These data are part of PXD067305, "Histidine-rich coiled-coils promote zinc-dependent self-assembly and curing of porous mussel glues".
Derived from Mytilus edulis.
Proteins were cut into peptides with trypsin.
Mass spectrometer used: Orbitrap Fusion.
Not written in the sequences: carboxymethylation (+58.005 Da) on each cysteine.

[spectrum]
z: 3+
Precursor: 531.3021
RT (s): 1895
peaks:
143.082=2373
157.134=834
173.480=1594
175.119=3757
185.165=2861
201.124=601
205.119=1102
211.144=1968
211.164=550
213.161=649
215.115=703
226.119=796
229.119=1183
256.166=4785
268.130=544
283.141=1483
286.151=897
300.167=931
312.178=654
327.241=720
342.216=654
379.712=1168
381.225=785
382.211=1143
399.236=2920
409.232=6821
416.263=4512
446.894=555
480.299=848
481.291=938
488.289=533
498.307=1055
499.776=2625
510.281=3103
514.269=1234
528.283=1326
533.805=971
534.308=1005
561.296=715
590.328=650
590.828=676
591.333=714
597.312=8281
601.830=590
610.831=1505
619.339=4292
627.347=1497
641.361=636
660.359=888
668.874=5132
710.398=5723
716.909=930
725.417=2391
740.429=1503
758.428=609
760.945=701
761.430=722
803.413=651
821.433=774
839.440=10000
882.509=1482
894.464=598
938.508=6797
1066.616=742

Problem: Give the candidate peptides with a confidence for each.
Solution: AALVGNKVEISTPHR
Conf.: confident

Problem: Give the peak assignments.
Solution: y1+ = 175.119 | y2+ = 312.178 | y3+ = 409.232 | y3++ = 205.119 | y4+ = 510.281 | y5+ = 597.312 | y6+ = 710.398 | y7+ = 839.440 | y8+ = 938.508 | y9+ = 1066.616 | y9++ = 533.805 | y10++ = 590.828 | y11++ = 619.339 | y12++ = 668.874 | y13++ = 725.417 | b2+ = 143.082 | b3+ = 256.166 | b9+ = 882.509 | y7-H2O+ = 821.433 | y11-NH3++ = 610.831 | y12-NH3++ = 660.359 | y13-NH3++ = 716.909 | internal-LV-CO = 185.165 | internal-IS = 201.124 | internal-LV = 213.161 | internal-VE = 229.119 | internal-GNK = 300.167 | internal-NKV = 342.216 | internal-VGNK = 399.236 | y9++ iso1 = 534.308 | y10++ iso1 = 591.333

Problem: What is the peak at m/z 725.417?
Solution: m/z 725.417 is assigned as y13++, that is, the last 13 residues (LVGNKVEISTPHR), charge 2+.

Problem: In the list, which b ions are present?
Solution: b2, b3 and b9.